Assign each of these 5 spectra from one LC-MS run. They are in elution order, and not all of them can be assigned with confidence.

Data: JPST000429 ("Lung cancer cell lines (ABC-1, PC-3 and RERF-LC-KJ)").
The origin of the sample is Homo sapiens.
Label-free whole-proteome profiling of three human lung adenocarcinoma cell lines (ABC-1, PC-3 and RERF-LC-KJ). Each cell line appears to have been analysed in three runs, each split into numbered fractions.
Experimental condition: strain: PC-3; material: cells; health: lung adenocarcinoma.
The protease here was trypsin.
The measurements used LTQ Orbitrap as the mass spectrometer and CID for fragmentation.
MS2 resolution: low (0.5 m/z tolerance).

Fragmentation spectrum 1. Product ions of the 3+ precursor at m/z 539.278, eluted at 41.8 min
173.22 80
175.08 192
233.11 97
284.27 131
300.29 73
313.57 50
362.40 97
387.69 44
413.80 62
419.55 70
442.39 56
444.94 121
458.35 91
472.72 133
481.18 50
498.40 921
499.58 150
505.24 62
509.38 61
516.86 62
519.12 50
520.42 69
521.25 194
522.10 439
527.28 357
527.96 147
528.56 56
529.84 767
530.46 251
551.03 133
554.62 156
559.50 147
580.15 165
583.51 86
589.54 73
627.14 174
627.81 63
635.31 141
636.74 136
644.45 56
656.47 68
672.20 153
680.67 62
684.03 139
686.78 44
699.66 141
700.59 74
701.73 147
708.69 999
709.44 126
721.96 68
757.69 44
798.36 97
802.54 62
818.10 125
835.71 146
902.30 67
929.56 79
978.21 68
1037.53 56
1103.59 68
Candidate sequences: {"DGRPTELGGC[+71.0371]TAIVR": 0.90}
From protein: VIP36-like protein (LMAN2L, Q9H0V9)
Protein positions: 191-205
Neutral mass: 1614.812 Da
Peaks accounted for: 173.22: b2, 175.08: y1, 413.80: b8²⁺, 442.39: b9²⁺, 458.35: y4, 509.38: b5-H2O, 520.42: b10-H2O²⁺, 527.28: b5, 559.50: y5, 580.15: b11²⁺, 635.31: y12-H2O²⁺, 644.45: y12²⁺, 656.47: b6, 672.20: b13²⁺

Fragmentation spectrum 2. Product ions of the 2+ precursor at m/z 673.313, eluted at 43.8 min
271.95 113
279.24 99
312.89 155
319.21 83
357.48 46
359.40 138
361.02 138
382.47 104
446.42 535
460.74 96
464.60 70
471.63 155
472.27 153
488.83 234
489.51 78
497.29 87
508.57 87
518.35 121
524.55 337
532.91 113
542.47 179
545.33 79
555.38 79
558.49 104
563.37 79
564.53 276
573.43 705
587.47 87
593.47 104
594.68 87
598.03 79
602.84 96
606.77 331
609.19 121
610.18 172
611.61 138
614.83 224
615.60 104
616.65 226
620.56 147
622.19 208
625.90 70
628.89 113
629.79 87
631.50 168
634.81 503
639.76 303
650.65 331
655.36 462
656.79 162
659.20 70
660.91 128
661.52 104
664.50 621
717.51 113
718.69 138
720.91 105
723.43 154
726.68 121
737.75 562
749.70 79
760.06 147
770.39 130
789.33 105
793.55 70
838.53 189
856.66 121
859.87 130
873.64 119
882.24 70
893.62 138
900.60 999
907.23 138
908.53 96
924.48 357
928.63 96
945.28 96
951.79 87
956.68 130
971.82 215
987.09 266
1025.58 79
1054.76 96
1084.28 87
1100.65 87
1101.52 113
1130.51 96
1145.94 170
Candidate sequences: {"LSC[+71.0371]AYSGFSSPR": 0.90}
From protein: Junctional adhesion molecule A (F11R, Q9Y624)
Protein positions: 48-59
Neutral mass: 1344.611 Da
Peaks accounted for: 357.48: b3-H2O, 359.40: y3, 446.42: y4 or b4, 573.43: y10²⁺, 593.47: y5, 650.65: y6, 664.50: prec-H2O²⁺, 737.75: y7, 900.60: y8, 971.82: y9

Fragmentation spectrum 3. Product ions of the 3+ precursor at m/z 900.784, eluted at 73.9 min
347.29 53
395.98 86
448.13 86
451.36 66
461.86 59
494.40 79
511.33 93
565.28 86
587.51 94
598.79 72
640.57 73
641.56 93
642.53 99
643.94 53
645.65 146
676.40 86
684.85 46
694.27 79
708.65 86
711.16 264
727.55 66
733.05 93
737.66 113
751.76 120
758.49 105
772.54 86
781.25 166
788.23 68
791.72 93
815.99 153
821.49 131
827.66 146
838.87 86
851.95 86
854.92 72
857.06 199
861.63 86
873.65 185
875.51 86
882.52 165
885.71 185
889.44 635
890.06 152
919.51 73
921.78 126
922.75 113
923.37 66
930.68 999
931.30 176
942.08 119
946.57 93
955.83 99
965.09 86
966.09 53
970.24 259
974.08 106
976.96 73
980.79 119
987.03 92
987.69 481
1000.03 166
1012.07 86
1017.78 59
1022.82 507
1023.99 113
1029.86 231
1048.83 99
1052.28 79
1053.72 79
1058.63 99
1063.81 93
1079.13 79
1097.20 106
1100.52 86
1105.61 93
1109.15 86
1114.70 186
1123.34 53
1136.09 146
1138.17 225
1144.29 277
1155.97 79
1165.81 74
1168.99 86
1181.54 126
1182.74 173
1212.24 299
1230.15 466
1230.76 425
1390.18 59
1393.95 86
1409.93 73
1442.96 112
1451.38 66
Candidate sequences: {"QLGDNEAITQEIVGC[+71.0371]AHLENYALK": 0.90}
From protein: Vacuolar protein sorting-associated protein VTA1 homolog (VTA1, Q9NP79)
Protein positions: 73-96
Neutral mass: 2699.330 Da
Peaks accounted for: 751.76: y13²⁺, 815.99: y14²⁺, 930.68: y16²⁺, 987.03: y17²⁺, 1022.82: y18²⁺, 1058.63: y9, 1144.29: y20²⁺, 1181.54: b11-H2O, 1212.24: b22-H2O²⁺, 1230.15: y22²⁺

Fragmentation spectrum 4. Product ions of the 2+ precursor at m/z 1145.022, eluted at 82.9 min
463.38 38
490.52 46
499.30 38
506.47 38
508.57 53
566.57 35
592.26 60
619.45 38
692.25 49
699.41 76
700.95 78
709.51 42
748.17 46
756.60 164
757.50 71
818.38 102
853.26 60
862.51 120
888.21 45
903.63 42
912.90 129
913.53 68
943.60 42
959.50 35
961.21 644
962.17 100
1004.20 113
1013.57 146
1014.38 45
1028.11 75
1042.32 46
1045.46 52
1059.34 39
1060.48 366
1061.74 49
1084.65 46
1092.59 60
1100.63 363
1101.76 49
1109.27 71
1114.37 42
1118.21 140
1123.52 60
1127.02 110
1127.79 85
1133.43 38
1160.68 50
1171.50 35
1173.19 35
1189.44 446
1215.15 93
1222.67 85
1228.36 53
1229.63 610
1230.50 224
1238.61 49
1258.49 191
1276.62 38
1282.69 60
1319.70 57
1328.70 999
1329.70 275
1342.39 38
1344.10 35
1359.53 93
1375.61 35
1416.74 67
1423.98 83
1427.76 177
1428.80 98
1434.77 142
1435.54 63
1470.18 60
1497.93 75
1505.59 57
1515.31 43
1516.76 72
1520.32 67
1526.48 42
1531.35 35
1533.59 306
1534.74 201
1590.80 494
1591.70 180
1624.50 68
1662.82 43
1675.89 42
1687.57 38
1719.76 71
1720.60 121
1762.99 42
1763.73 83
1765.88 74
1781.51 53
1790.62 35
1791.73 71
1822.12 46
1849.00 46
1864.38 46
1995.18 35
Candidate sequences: no peptide assigned
Neutral mass: 2288.029 Da

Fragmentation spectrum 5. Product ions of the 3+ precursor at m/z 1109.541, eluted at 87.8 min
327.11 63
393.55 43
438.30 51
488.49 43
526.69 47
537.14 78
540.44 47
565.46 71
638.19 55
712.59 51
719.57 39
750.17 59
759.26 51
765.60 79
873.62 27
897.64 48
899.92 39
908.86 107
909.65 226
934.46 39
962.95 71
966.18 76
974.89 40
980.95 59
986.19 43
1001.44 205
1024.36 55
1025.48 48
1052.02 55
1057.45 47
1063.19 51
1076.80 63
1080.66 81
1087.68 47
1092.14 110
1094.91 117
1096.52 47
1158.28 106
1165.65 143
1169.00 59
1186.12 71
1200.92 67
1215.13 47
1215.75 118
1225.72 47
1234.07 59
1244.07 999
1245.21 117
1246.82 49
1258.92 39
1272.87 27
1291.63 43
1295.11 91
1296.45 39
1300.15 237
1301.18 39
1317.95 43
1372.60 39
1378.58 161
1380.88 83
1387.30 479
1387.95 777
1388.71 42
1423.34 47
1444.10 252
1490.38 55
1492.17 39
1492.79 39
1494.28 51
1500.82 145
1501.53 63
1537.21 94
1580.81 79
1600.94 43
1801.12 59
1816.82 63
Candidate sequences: {"AALANLC[+71.0371]IGDVITAIDGENTSNMTHLEAQNR": 0.90}
From protein: PDZ and LIM domain protein 1 (PDLIM1, O00151)
Protein positions: 39-69
Neutral mass: 3325.601 Da
Peaks accounted for: 327.11: b4, 908.86: y16²⁺, 1001.44: y18²⁺, 1215.13: y22²⁺, 1225.72: b12, 1244.07: y23²⁺, 1300.15: y24²⁺, 1378.58: y25-H2O²⁺ or y25-NH3²⁺, 1380.88: b14-NH3, 1387.30: y25²⁺, 1444.10: y26²⁺, 1500.82: y27²⁺, 1816.82: y16